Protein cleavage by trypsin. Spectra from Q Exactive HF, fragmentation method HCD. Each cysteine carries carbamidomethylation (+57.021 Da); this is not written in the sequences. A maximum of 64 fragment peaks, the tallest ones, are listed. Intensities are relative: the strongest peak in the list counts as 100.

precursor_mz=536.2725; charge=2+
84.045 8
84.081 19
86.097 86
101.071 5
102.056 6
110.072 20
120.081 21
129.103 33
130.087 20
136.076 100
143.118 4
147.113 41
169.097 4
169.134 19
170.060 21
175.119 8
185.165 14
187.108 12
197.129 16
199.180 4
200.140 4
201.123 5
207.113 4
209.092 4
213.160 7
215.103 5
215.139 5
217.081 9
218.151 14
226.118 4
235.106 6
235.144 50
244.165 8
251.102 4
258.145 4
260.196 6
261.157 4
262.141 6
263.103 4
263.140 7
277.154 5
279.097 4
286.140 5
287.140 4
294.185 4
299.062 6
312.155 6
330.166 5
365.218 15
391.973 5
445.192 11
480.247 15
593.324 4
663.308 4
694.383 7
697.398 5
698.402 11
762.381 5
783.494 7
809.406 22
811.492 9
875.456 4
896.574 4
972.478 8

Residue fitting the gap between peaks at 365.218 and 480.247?
Measured gap 115.029 versus residue mass 115.027: a match to aspartate (D).

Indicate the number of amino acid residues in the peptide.
It has 9 residues.

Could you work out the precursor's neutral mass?
Neutral mass = 2 × (m/z − 1.00728) = 1070.530 Da.

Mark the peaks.
147.113,y1
218.151,y2
365.218,y3
480.247,y4
593.324,y5
694.383,y6
809.406,y7
972.478,y8
263.140,b2
129.103,y1-H2O
130.087,y1-NH3
200.140,y2-H2O
201.123,y2-NH3
235.144,a2
197.129,internal-TI-H2O
215.139,internal-TI
217.081,internal-DT
251.102,internal-YD-CO
263.103,internal-DF
279.097,internal-YD
312.155,internal-DTI-H2O
330.166,internal-DTI
445.192,internal-DTID
84.081,Imm-K-NH3
86.097,Imm-L/I
120.081,Imm-F
136.076,Imm-Y

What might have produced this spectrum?
1. VYDTIDFAK 0.99